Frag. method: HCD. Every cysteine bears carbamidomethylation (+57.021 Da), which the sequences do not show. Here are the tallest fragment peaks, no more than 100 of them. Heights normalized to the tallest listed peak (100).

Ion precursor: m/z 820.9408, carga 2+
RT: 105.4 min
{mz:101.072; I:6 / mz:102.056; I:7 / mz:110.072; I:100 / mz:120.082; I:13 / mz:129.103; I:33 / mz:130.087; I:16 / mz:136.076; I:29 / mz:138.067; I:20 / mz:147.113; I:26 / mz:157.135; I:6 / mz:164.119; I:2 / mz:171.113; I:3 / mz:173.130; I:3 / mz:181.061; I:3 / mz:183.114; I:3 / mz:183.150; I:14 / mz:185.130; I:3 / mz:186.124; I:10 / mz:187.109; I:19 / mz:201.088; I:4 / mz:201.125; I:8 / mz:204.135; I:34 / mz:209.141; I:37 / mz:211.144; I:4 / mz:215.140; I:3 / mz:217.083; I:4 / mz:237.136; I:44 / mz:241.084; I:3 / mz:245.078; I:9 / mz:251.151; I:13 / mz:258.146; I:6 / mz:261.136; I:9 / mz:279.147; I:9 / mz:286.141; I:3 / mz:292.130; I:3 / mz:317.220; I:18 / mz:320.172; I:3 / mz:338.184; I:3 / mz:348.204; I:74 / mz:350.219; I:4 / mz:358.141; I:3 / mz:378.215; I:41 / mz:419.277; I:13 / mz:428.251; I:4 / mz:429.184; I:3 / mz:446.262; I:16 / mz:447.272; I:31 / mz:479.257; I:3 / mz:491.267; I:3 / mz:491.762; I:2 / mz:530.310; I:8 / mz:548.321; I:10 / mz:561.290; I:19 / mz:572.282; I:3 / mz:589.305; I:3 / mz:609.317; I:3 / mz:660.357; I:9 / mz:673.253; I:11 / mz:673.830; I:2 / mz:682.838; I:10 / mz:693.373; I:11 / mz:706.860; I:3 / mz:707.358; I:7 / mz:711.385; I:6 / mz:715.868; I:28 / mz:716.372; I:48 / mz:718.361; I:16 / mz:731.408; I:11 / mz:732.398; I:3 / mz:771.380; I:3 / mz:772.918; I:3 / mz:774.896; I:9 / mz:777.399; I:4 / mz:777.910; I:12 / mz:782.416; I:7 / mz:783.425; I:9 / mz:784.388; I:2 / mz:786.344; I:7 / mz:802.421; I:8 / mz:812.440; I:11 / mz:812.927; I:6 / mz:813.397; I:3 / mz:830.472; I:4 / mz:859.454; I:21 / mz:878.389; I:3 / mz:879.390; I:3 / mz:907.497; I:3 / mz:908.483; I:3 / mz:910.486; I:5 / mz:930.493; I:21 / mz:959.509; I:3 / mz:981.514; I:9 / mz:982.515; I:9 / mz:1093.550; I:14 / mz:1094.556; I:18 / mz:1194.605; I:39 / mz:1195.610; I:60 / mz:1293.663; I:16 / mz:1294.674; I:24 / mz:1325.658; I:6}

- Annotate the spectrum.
  102.056 (immonium E), 110.072 (immonium H), 129.103 (y1-H2O), 130.087 (y1-NH3), 136.076 (immonium Y), 147.113 (y1), 171.113 (int AV), 173.130 (int VT-CO), 183.114 (int VT-H2O), 183.150 (a2), 186.124 (y2-H2O), 187.109 (y2-NH3), 201.125 (int VT), 204.135 (y2), 209.141 (int HV-CO), 211.144 (b2), 217.083 (int DE-CO), 237.136 (int HV), 245.078 (int DE), 251.151 (int LH), 286.141 (int AVD), 292.130 (int YAG), 317.220 (y3), 320.172 (int HVT-H2O), 338.184 (int HVT), 348.204 (b3), 350.219 (int LHV), 419.277 (a4), 428.251 (y4-H2O), 446.262 (y4), 447.272 (b4), 491.267 (b10++), 530.310 (b5-H2O), 548.321 (b5), 561.290 (y5), 589.305 (b12-H2O++), 660.357 (y6), 693.373 (b6-H2O), 706.860 (y14-H2O++), 707.358 (y14-NH3++), 711.385 (b6), 715.868 (y14++), 716.372 (y14++ 13C), 782.416 (b7), 859.454 (y9), 910.486 (b9), 930.493 (y10), 981.514 (b10), 982.515 (b10 13C), 1093.550 (y11), 1094.556 (y11 13C), 1194.605 (y12), 1195.610 (b12), 1293.663 (y13), 1294.674 (y13 13C)

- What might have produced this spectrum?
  {"PLHVTYAGAAVDELGK": "99%"}

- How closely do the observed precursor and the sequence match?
  m/z calculated: 820.9358. Resulting error: +6.1 ppm.

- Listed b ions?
  b2, b3, b4, b5, b6, b7, b9, b10 and b12.

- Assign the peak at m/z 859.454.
  The annotation at m/z 859.454 is y9, which stands for the last 9 residues (GAAVDELGK), charge 1+.